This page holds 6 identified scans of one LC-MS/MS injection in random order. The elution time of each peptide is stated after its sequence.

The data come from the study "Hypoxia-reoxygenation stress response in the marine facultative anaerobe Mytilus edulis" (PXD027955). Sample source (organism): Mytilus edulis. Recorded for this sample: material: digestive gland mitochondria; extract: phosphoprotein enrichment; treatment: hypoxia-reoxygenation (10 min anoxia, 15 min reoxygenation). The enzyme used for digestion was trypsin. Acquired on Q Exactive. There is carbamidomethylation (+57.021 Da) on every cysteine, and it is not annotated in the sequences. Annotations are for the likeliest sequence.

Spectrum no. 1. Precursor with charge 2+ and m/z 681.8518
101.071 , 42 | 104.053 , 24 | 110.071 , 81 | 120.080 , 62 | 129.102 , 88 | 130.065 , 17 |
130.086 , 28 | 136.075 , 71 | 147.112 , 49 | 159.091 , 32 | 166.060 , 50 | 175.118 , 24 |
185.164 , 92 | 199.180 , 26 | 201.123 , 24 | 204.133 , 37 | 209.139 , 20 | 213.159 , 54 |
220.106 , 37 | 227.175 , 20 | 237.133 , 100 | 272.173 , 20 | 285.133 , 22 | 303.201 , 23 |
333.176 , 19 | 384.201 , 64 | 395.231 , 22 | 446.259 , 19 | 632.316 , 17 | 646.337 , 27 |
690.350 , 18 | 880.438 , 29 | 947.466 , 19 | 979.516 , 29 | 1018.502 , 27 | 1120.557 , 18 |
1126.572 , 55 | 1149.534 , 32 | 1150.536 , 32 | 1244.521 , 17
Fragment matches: 147.112 y1 | 395.231 y3 | 880.438 y8 | 1126.572 y10 | 632.316 y11²⁺ | 237.133 b2 | 384.201 b3 | 129.102 y1-H2O | 130.086 y1-NH3 | 333.176 b6-H2O²⁺ | 209.139 a2 | 110.071 imm(H) | 120.080 imm(F)
Best hit: VHFVAEGEVTFK - probable
RT: 86.6 min

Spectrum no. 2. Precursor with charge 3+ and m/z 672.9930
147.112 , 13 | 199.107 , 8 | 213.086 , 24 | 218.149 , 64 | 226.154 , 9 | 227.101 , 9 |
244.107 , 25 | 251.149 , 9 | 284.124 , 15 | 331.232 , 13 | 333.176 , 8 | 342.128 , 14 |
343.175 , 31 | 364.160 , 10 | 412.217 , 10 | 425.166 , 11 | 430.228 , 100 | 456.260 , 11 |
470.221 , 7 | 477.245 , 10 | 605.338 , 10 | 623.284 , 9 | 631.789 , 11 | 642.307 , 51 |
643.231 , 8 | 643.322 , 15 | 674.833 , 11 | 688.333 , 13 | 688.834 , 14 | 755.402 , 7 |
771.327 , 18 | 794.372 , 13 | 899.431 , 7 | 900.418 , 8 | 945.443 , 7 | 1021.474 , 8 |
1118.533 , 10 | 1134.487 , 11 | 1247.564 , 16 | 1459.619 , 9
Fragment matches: 147.112 y1 | 218.149 y2 | 333.176 y3 | 430.228 y4 | 642.307 y6 | 1118.533 y10 | 226.154 b2 | 470.221 b4 | 771.327 b6 | 631.789 b10²⁺ | 688.333 b11²⁺ | 794.372 b13²⁺ | 900.418 b15²⁺ | 412.217 y4-H2O | 227.101 b4-NH3²⁺ | 213.086 int. PD | 251.149 int. HI | 284.124 int. PDA | 342.128 int. PED | 364.160 int. PEH | 425.166 int. PDPD | 477.245 int. PEHI | 643.231 int. PEDWD | 688.834 b11²⁺+i
Best hit: KPEDWDKPEHIPDPDAK - confident
RT: 55.9 min

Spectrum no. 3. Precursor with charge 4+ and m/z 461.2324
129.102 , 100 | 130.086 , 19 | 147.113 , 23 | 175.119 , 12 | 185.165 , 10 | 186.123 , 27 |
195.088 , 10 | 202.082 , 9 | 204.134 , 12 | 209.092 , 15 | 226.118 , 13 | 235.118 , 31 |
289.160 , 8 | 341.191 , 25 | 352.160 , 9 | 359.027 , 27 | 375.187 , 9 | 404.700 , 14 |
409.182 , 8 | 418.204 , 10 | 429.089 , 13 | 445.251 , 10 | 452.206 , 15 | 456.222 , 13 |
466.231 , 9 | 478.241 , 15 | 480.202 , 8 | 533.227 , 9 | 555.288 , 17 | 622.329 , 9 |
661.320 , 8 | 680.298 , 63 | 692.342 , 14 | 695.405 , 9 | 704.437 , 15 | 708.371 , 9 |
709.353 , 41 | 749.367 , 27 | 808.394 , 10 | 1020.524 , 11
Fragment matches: 147.113 y1 | 204.134 y2 | 341.191 y3 | 456.222 y4 | 555.288 y5 | 692.342 y6 | 749.367 y7 | 375.187 y7²⁺ | 1020.524 y10 | 478.241 b4 | 129.102 y1-H2O | 130.086 y1-NH3 | 186.123 y2-H2O | 226.118 b2-H2O | 352.160 int. HVD | 409.182 int. GHVD | 480.202 int. PHMN
Best hit: DKPHMNVGTIGHVDHGK - confident
Probable co-eluting peptide: IKFDENR/2 at m/z 461.24, with 175.119 y1 | 289.160 y2 | 418.204 y3 | 533.227 y4 | 680.298 y5 | 808.394 y6
RT: 25.5 min

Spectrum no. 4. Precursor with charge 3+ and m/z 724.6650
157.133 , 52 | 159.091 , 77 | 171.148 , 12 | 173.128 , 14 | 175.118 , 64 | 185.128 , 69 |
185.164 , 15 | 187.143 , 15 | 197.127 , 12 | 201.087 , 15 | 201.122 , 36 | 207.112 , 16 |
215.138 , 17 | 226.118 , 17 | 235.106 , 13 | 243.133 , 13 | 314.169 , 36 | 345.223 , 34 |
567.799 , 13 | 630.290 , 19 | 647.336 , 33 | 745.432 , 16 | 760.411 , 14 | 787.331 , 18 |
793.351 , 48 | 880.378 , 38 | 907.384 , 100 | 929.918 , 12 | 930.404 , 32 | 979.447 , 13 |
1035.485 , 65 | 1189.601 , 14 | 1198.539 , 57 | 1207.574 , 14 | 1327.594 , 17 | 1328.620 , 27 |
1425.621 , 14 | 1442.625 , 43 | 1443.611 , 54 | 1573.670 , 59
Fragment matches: 175.118 y1 | 630.290 y4 | 793.351 y5 | 907.384 y6 | 1035.485 y7 | 1198.539 y8 | 1327.594 y9 | 1442.625 y10 | 1573.670 y11 | 787.331 y11²⁺ | 880.378 y12²⁺ | 929.918 y13²⁺ | 185.128 b2 | 314.169 b3 | 1425.621 y10-NH3 | 157.133 a2 | 201.087 int. AE | 159.091 imm(W)
Best hit: LAEVWMDEYKNYYYER - confident
RT: 106.5 min

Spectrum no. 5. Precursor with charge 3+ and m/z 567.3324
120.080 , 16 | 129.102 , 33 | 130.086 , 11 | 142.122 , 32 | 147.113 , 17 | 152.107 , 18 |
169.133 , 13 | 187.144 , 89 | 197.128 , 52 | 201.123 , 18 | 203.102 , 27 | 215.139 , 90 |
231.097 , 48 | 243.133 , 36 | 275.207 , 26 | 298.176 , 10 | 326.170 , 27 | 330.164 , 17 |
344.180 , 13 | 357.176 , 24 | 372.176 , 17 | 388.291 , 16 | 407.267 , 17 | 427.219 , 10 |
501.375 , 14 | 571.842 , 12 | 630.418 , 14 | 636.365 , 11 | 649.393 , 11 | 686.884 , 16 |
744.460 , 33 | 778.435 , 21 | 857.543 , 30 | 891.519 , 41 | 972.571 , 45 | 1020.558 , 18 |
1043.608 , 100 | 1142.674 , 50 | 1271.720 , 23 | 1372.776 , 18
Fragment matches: 147.113 y1 | 275.207 y2 | 388.291 y3 | 501.375 y4 | 630.418 y5 | 744.460 y6 | 857.543 y7 | 972.571 y8 | 1043.608 y9 | 1142.674 y10 | 571.842 y10²⁺ | 1271.720 y11 | 636.365 y11²⁺ | 1372.776 y12 | 686.884 y12²⁺ | 215.139 b2 | 129.102 y1-H2O | 130.086 y1-NH3 | 197.128 b2-H2O | 187.144 a2 | 203.102 int. TE-CO | 231.097 int. TE | 326.170 int. LTE-H2O | 330.164 int. TEV | 344.180 int. LTE | 357.176 int. LNE
Best hit: LTLTEVADLNELLKK - confident
Probable co-eluting peptide: IEIEEIFLK/2 at m/z 567.33, with 243.133 b2 | 407.267 y3 | 649.393 y5 | 778.435 y6 | 891.519 y7 | 1020.558 y8
RT: 118.5 min

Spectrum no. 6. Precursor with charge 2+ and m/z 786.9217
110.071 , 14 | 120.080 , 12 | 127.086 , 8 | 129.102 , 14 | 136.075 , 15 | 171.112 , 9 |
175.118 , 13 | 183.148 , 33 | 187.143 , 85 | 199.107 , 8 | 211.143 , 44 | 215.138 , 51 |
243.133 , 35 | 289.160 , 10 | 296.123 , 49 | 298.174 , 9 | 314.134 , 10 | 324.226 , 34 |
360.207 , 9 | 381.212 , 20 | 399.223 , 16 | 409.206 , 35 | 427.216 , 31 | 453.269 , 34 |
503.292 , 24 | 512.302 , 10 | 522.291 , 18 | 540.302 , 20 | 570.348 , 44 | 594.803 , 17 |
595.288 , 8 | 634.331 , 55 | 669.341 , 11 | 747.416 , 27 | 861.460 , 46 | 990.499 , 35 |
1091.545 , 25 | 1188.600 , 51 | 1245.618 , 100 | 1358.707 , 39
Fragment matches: 175.118 y1 | 289.160 y2 | 503.292 y4 | 634.331 y5 | 747.416 y6 | 861.460 y7 | 990.499 y8 | 1091.545 y9 | 1188.600 y10 | 594.803 y10²⁺ | 1245.618 y11 | 1358.707 y12 | 215.138 b2 | 187.143 a2 | 171.112 int. LG | 199.107 int. PT
Best hit: TILGPTENIMTINR - confident
RT: 94.9 min